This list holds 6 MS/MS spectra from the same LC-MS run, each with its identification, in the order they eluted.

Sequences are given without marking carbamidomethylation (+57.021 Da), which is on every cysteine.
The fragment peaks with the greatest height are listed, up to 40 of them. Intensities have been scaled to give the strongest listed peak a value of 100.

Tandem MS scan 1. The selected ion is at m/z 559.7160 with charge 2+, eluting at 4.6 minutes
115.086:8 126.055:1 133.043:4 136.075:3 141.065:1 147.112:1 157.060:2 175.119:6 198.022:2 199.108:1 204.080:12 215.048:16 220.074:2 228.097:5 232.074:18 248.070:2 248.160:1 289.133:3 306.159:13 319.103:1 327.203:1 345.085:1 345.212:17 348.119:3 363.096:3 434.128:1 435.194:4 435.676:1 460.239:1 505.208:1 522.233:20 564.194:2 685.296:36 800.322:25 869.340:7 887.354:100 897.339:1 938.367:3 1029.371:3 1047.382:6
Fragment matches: 175.119: y1+, 306.159: y2+, 522.233: y4+, 685.296: y5+, 800.322: y6+, 887.354: y7+, 1047.382: y8+, 232.074: b2+, 319.103: b3+, 289.133: y2-NH3+, 505.208: y4-NH3+, 869.340: y7-H2O+, 1029.371: y8-H2O+, 204.080: a2+, 220.074: internal-CS-CO, 248.070: internal-CS, 345.085: internal-CSD-H2O, 348.119: internal-SEM, 363.096: internal-CSD, 133.043: imm C(cam), 136.075: imm Y
Rank 1: ACSDYSEMR, confident
Mods: only the fixed ones | Chemical formula: C43H67N13O18S2 | Explained intensity: 79%

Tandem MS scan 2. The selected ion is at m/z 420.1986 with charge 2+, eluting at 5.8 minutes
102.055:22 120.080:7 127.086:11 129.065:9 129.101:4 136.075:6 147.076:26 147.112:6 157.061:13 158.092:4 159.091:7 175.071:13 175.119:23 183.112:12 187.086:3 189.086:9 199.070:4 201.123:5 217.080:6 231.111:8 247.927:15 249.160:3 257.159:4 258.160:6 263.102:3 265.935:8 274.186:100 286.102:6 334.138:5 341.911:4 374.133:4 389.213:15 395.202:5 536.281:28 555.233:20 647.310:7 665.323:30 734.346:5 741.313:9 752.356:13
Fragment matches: 175.119: y1+, 274.186: y2+, 389.213: y3+, 536.281: y4+, 665.323: y5+, 752.356: y6+, 175.071: b2+, 158.092: y1-NH3+, 257.159: y2-NH3+, 647.310: y5-H2O+, 734.346: y6-H2O+, 157.061: b2-H2O+, 286.102: b3-H2O+, 147.076: a2+, 189.086: internal-SE-CO, 199.070: internal-SE-H2O, 217.080: internal-SE, 263.102: internal-FD, 102.055: imm E, 120.080: imm F
Rank 1: SSEFDVR, confident
Mods: none | Chemical formula: C35H54N10O14 | Explained intensity: 69%

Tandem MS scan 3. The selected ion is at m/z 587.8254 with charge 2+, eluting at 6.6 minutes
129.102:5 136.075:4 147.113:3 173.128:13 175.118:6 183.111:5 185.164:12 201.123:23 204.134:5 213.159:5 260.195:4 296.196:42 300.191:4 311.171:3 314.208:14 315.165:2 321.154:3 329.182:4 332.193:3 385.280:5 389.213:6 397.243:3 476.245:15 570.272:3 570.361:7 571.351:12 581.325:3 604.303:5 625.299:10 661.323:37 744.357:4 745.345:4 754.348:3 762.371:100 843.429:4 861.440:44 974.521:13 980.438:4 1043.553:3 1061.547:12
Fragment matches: 147.113: y1+, 204.134: y2+, 332.193: y3+, 389.213: y4+, 476.245: y5+, 604.303: y6+, 661.323: y7+, 762.371: y8+, 861.440: y9+, 974.521: y10+, 1061.547: y11+, 201.123: b2+, 314.208: b3+, 129.102: y1-H2O+, 315.165: y3-NH3+, 744.357: y8-H2O+, 745.345: y8-NH3+, 843.429: y9-H2O+, 1043.553: y11-H2O+, 183.111: b2-H2O+, 296.196: b3-H2O+, 173.128: a2+, 185.164: internal-LV-CO, 213.159: internal-LV, 300.191: internal-SLV
Rank 1: LSLVTGQSGQGK, confident
Mods: none | Chemical formula: C49H87N15O18 | Explained intensity: 84%

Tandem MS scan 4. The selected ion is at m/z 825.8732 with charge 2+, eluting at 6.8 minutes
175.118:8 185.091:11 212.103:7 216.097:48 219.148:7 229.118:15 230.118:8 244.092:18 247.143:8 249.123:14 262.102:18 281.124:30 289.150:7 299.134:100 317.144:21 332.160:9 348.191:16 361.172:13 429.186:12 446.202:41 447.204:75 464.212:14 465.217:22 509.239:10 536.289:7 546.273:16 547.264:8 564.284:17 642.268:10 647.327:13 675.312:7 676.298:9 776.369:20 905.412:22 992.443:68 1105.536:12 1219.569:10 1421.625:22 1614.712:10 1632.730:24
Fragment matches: 175.118: y1+, 647.327: y5+, 776.369: y6+, 905.412: y7+, 992.443: y8+, 1105.536: y9+, 1219.569: y10+, 1421.625: y12+, 317.144: b3+, 212.103: b2-H2O+, 299.134: b3-H2O+, 642.268: b6-NH3+, 289.150: a3+
Rank 1: QTSDNLSEECQLAR, confident
Mods: only the fixed ones | Chemical formula: C64H107N21O28S | Explained intensity: 40%

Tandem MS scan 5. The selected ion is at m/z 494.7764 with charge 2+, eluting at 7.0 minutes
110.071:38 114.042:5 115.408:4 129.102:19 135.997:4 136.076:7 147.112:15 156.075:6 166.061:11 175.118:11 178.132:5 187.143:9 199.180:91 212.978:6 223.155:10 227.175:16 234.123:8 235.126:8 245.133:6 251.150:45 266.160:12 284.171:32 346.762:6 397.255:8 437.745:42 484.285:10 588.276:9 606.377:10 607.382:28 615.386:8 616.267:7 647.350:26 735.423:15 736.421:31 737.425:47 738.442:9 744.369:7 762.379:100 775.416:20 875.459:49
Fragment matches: 147.112: y1+, 284.171: y2+, 397.255: y3+, 484.285: y4+, 647.350: y5+, 762.379: y6+, 875.459: y7+, 227.175: b2+, 129.102: y1-H2O+, 266.160: y2-H2O+, 744.369: y6-H2O+, 199.180: a2+, 223.155: internal-LH-CO, 251.150: internal-LH, 110.071: imm H, 136.076: imm Y
Rank 1: LLDYSLHK, confident
Mods: none | Chemical formula: C46H73N11O13 | Explained intensity: 61%

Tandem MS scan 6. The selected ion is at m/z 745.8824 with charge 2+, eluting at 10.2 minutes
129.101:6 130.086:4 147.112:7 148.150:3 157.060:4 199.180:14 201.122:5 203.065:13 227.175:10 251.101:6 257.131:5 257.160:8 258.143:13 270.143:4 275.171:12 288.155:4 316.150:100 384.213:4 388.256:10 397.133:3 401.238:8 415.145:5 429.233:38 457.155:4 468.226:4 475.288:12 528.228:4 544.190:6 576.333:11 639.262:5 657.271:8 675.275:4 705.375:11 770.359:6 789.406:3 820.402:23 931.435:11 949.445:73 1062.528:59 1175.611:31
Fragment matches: 147.112: y1+, 275.171: y2+, 388.256: y3+, 475.288: y4+, 576.333: y5+, 705.375: y6+, 820.402: y7+, 949.445: y8+, 1062.528: y9+, 1175.611: y10+, 203.065: b2+, 316.150: b3+, 429.233: b4+, 129.101: y1-H2O+, 130.086: y1-NH3+, 257.160: y2-H2O+, 258.143: y2-NH3+, 931.435: y8-H2O+, 288.155: a3+, 401.238: a4+, 199.180: internal-IL-CO, 201.122: internal-SI, 227.175: internal-IL
Rank 1: SDILIEDETSIQK, confident
Mods: none | Chemical formula: C63H107N15O26 | Explained intensity: 86%

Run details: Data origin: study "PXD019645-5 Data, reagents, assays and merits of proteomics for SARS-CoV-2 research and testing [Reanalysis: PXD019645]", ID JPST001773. enzyme=trypsin. Acquired on Orbitrap Fusion Lumos.